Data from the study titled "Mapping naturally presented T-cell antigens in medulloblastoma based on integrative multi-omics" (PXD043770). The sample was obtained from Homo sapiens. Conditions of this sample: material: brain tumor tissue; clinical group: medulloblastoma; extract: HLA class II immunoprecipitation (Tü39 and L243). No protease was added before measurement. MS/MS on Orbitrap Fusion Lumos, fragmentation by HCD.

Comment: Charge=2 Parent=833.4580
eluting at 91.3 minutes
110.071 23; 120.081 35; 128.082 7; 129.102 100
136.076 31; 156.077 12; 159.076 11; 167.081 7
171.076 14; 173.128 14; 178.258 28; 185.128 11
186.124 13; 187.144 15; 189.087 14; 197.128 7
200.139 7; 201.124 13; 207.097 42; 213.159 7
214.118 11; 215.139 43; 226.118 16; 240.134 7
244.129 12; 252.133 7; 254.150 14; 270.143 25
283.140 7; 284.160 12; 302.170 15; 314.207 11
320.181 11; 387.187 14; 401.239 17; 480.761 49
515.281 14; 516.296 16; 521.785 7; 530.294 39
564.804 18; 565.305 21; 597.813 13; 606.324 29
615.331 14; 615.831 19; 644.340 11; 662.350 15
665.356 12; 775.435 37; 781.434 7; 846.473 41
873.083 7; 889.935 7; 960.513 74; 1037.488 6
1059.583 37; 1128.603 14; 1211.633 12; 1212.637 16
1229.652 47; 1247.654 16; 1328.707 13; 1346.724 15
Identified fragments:
960.51  b9
480.76  b9++
1229.65  b12-H2O
215.14  int LT
207.10  y2
846.47  b8
530.29  b10++
775.44  b7
1059.58  b10
120.08  immonium F
565.31  b11-H2O++ isotope
615.83  b12-H2O++ isotope
564.80  b11-H2O++
401.24  y4-H2O
1247.65  b12
187.14  int LT-CO
662.35  b6
302.17  y3-H2O
1346.72  b13
615.33  b12-H2O++
173.13  int SL-CO
254.15  b3-H2O
189.09  y2-H2O
515.28  b5
1128.60  b11-H2O
387.19  b4
201.12  int SL
186.12  int NV-CO
665.36  b13-NH3++
244.13  int DK
159.08  b2
314.21  int TVL
320.18  y3
644.34  b6-H2O
185.13  int LA
214.12  int NV
521.79  b10-NH3++
213.16  int VL
197.13  int LT-H2O
Top candidate: ASLDKFLANVSTVLTS
Probability correct: 0.99
Runners-up: -
Modifications: none
Molecular formula: C74H124N18O25
Theoretical neutral mass: 1664.8985 Da
Mass error: +1.8 ppm
Share of listed intensity explained: 66%
Protein: Hemoglobin subunit alpha (HBA, P01966)
Protein positions: 124-139
Measured neutral mass: 1664.901 Da
Order not shown by the fragments: A1-S2, L3-D4, S11-T12, T15-S16